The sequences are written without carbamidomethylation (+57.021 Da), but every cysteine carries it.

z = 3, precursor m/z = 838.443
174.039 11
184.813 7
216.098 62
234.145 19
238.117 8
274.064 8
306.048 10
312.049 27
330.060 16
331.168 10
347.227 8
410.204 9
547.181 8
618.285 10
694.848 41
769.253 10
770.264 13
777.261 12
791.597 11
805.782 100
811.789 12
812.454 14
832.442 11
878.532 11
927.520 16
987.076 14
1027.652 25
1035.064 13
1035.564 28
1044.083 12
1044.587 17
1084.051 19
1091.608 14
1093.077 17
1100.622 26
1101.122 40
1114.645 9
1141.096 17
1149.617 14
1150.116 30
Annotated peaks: none
ID: unassigned

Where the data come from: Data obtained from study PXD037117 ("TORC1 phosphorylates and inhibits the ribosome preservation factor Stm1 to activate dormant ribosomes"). Organisms in this study: Saccharomyces cerevisiae and Homo sapiens. Data were collected on Orbitrap Fusion Lumos.